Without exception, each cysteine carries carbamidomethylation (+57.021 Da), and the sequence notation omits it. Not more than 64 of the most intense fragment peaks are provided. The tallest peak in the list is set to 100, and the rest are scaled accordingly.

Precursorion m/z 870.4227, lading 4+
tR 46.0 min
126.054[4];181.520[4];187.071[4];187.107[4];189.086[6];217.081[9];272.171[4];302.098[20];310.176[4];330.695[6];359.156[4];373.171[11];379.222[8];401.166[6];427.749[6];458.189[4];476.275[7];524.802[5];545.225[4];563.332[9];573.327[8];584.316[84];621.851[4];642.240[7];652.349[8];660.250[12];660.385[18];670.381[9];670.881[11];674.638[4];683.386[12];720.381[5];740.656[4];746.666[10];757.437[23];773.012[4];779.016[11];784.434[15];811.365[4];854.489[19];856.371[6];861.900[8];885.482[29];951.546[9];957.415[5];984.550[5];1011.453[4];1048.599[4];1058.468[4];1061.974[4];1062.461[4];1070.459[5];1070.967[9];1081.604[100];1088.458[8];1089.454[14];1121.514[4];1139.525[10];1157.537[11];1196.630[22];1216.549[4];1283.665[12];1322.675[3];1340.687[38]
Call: SETSLNDSETNADADQRHPAPPPPPPPPPPPPR
Match confidence: high
Not ruled out: none in contention
Formula: C150H228N44O52 | Calculated monoisotopic mass: 3477.6549 Da | Precursor error: +1.9 ppm | Share of listed intensity explained: 25% | Backbone bonds with an ion: 11 of 32 | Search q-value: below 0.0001 | From protein: DnaJ C terminal region domain-containing protein (TGME49_207760, A0A125YH97) | Species: Toxoplasma gondii | Observed mass: 3477.662 Da
Annotated peaks: y7 (757.437); y8 (854.489); y6 (660.385); y13^2 13C (670.881); y13^2 (670.381); b20^2 13C (1070.967); b2 (217.081); y9 (951.546); y5 (563.332); y11^2 (573.327); y7^2 (379.222); y9^2 (476.275); y6^2 (330.695); y8^2 (427.749); a2 (189.086); b20^2 (1070.459); y10^2 (524.802); y10 (1048.599); y12^2 (621.851); y2 (272.171)
Apparently also in the isolation window: GEDVGSDPVTTVPQSPR [z=2] - b2 (187.071); b3 (302.098); b4 (401.166); b5 (458.189); b6 (545.225); y5 (584.316); b7 (660.250); y6 (683.386); y7 (784.434); b9 (856.371); y8 (885.482); b10 (957.415); y9 (984.550); b11 (1058.468); y10 (1081.604); b12 (1157.537); y11 (1196.630); y12 (1283.665); y13 (1340.687)

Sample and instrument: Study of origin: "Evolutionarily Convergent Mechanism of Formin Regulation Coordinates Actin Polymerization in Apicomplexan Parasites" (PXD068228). Species sampled: Toxoplasma gondii ME49. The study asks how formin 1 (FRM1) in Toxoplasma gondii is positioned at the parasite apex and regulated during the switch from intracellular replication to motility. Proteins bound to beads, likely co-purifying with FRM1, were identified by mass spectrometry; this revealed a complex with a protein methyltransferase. Experimental condition: strain: ME49; extract: in-gel tryptic digest. Digested with trypsin. MS used: Orbitrap Eclipse.